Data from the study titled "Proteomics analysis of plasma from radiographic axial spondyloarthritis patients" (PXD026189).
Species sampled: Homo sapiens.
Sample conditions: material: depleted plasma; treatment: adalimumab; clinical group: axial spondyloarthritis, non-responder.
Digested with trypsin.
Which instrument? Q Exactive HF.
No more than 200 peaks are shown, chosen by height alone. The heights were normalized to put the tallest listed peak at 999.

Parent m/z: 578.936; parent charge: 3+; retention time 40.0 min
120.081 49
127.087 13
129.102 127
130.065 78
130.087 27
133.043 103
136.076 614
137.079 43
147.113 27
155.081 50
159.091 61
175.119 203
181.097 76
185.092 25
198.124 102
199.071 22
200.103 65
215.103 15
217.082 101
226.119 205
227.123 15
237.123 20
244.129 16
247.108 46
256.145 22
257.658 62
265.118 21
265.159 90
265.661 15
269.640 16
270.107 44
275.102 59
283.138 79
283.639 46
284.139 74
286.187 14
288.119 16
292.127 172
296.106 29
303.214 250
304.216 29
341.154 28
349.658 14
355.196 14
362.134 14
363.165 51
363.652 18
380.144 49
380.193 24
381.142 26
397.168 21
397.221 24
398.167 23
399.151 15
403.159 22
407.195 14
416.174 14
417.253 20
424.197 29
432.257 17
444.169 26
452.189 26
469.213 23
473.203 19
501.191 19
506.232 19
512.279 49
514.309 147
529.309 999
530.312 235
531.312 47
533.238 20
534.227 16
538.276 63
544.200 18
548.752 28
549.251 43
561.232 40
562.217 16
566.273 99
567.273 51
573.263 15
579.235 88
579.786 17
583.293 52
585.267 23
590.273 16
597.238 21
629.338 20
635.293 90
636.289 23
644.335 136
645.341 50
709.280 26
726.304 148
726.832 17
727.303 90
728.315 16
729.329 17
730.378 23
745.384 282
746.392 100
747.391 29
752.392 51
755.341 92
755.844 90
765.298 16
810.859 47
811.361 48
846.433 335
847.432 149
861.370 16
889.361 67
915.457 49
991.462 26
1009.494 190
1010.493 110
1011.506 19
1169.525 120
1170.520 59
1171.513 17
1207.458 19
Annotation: y1 = 175.119; y2 = 303.214; y3 = 432.257; y4 = 529.309; y4^2 = 265.159; y5 = 644.335; y6 = 745.384; y7 = 846.433; y8 = 1009.494; y9 = 1169.525; y9^2 = 585.267; y11^2 = 726.832; y12^2 = 755.341; b2 = 226.119; b3 = 283.138; b4 = 380.193; b5 = 566.273; b6 = 726.304; b7 = 889.361; y2-NH3 = 286.187; y4-NH3 = 512.279; y13-NH3^2 = 810.859; b4-NH3 = 363.165; b5-NH3 = 549.251; b6-NH3 = 709.280; a2 = 198.124; a5 = 538.276; a7 = 861.370; parent-NH3^3 = 573.263; internal GP-CO = 127.087; internal GP = 155.081; internal TD-H2O = 199.071; internal TD = 217.082; internal YT-CO = 237.123; internal YT-H2O = 247.108; internal PW-CO = 256.145; internal YT = 265.118; internal PW = 284.139; internal PEK = 355.196; internal PWC[Carbamidomethyl] = 444.169; internal GPWC[Carbamidomethyl] = 501.191; immonium C(cam) = 133.043; immonium Y = 136.076; immonium W = 159.091; immonium Y isotope = 137.079; b2 isotope = 227.123; y4^2 isotope = 265.661; y2 isotope = 304.216; y4 isotope = 530.312; y4 2nd isotope = 531.312; b5 isotope = 567.273; y5 isotope = 645.341; b6 isotope = 727.303; y6 isotope = 746.392; y6 2nd isotope = 747.391; y12^2 isotope = 755.844; y13-NH3^2 isotope = 811.361; y7 isotope = 847.432; y8 isotope = 1010.493; y9 isotope = 1170.520; y9 2nd isotope = 1171.513
Top candidate: PQGPWC[Carbamidomethyl]YTTDPEKR
Estimated confidence: secure
Bonds covered: 12 of 13
Neutral mass: 1733.786 Da
Residues the ladder does not order: P1-Q2